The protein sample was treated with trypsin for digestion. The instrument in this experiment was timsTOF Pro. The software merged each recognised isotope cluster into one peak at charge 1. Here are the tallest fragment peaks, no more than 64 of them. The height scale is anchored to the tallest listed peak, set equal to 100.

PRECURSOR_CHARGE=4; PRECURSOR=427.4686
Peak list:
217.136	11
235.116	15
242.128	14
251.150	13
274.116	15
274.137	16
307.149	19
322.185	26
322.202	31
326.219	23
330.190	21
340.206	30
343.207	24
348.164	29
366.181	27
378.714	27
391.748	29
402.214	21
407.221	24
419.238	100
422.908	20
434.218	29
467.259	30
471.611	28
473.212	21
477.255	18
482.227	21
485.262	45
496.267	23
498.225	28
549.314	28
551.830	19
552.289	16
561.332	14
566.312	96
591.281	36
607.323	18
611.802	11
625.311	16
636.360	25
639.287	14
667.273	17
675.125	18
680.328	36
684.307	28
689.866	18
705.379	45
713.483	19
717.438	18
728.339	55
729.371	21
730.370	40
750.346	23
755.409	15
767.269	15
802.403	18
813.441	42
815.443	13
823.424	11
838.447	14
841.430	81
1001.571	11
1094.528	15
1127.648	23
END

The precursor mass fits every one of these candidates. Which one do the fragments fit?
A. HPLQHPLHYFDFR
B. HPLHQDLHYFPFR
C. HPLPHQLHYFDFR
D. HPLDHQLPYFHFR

Choose B, HPLHQDLHYFPFR.

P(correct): 0.99
Peaks accounted for: b2 = 235.116, y2 = 322.185, b3-H2O = 330.190, y3-NH3 = 402.214, y3 = 419.238, b4-H2O = 467.259, b4 = 485.262, y4 = 566.312, internal-PLHQD = 591.281, y9++ = 611.802, y10++ = 680.328, b6 = 728.339, y5 = 729.371, b7-H2O = 823.424, b7 = 841.430, y8 = 1094.528